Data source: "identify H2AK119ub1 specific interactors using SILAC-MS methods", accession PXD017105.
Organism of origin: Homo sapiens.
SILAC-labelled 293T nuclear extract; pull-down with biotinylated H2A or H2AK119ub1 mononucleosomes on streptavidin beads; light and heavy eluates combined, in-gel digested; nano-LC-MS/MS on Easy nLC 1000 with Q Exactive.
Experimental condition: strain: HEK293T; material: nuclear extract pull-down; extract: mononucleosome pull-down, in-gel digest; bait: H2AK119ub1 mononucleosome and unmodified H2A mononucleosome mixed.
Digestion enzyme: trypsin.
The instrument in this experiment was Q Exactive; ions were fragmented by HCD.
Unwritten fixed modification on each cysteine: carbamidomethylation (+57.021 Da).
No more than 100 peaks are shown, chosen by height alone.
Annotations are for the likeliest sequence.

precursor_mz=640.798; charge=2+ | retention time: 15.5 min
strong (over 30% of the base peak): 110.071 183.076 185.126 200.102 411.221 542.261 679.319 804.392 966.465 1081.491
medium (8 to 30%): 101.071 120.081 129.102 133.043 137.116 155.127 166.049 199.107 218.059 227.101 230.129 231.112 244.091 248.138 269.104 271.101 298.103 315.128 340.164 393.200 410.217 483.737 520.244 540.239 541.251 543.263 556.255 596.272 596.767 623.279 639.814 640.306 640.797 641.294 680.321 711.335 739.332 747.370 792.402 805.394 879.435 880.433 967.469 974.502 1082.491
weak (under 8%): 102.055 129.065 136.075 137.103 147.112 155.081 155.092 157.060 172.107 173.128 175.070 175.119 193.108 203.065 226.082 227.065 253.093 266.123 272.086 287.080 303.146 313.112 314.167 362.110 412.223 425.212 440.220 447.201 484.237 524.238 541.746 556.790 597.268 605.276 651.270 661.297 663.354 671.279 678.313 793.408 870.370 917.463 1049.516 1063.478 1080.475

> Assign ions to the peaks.
immonium Q = 101.071, immonium E = 102.055, immonium H = 110.071, internal-SS-H2O = 157.060, a2 = 172.107, internal-SS = 175.070, b2-NH3 = 183.076, y1 = 185.126, internal-PE-CO = 199.107, b2 = 200.102, internal-DS = 203.065, internal-PE = 227.101, internal-QD = 244.091, internal-HM = 269.104, b3-NH3 = 298.103, y2 = 314.167, b3 = 315.128, y5++ = 340.164, y3 = 411.221, y3 isotope = 412.223, internal-SSLH = 425.212, y7++ = 440.220, y8++ = 483.737, y8++ isotope = 484.237, y9++ = 541.251, y4 = 542.261, y4 isotope = 543.263, y10-H2O++ = 596.272, y10-NH3++ = 596.767, y10-NH3++ isotope = 597.268, y10++ = 605.276, p++ = 640.797, p++ isotope = 641.294, y5 = 679.319, y5 isotope = 680.321, a7 = 711.335, b7 = 739.332, y6 = 792.402, y6 isotope = 793.408, b8 = 870.370, y7 = 879.435, y7 isotope = 880.433, y8 = 966.465, y8 isotope = 967.469, y9-H2O = 1063.478, y9 = 1081.491, y9 isotope = 1082.491

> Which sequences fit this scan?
{"AQDSSLHMPER[Label:13C(6)15N(4)]": "99%"}

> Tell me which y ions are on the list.
y1, y2, y3, y4, y5, y6, y7, y8, y9 and y10.